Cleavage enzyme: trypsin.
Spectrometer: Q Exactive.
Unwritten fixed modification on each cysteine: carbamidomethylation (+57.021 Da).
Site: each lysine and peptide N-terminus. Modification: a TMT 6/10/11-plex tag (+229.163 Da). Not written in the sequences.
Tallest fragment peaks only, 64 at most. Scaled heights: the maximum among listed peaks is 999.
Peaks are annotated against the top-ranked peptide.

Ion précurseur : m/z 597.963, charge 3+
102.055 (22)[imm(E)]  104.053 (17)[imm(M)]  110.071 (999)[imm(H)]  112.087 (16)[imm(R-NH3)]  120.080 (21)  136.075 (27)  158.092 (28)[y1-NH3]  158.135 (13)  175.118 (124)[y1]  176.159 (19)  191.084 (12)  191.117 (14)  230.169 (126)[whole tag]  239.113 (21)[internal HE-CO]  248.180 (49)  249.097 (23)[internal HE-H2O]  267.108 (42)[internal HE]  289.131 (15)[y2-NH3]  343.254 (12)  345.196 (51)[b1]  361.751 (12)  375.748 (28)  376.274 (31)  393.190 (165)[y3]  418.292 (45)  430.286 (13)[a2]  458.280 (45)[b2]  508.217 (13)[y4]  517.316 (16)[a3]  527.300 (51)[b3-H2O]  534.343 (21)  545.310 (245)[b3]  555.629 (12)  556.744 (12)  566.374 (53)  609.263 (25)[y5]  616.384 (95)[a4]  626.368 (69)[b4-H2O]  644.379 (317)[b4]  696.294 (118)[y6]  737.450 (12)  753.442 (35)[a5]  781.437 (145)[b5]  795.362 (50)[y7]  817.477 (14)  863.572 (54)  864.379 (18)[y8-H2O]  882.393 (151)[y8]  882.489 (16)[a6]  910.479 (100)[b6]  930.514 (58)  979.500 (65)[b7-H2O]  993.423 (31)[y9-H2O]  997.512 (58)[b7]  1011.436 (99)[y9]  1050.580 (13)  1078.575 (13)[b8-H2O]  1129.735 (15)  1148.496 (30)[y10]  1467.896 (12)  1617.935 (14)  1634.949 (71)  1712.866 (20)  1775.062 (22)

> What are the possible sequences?
DISVHESVSTDSMR, probability 0.99

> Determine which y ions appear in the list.
y1, y3, y4, y5, y6, y7, y8, y9 and y10.